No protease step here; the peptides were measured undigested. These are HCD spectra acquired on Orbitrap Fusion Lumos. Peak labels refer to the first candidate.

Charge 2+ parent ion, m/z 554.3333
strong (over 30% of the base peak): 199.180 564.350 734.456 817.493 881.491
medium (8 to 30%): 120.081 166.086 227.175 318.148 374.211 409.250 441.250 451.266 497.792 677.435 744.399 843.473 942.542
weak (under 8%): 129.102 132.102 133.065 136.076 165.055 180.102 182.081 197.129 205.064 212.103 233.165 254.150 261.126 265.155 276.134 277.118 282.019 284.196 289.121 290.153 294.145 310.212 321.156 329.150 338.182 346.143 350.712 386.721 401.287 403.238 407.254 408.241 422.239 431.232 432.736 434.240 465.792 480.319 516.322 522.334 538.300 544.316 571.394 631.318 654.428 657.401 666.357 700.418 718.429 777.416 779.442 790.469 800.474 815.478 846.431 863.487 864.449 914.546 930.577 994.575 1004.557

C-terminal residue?
Tyrosine (Y).

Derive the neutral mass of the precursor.
Multiplying (m/z − 1.00728) by 2 gives a neutral mass of 1106.652 Da.

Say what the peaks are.
136.08 [Y immonium] | 182.08 [y1] | 199.18 [a2] | 205.06 [internal-M[+15.9949]G] | 227.18 [b2] | 261.13 [internal-IM[+15.9949]] | 284.20 [internal-GLI] | 310.21 [b3-CH4SO] | 318.15 [internal-IM[+15.9949]G] | 321.16 [y2-NH3] | 338.18 [y2] | 374.21 [b3] | 403.24 [a4] | 409.25 [y7-CH4SO^2] | 431.23 [b4] | 432.74 [y7-NH3^2] | 434.24 [y3-NH3] | 441.25 [y7^2] | 451.27 [y3] | 465.79 [y8-CH4SO^2] | 480.32 [b5-CH4SO] | 497.79 [y8^2] | 516.32 [a5] | 522.33 [parent-CH4SO^2] | 544.32 [b5] | 564.35 [y4] | 657.40 [b6] | 677.44 [y5] | 734.46 [y6] | 817.49 [y7-CH4SO] | 881.49 [y7] | 930.58 [y8-CH4SO] | 994.58 [y8]

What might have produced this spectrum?
LIM[+15.9949]GLILRY - very high, 99%

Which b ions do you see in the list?
b2, b3, b4, b5 and b6.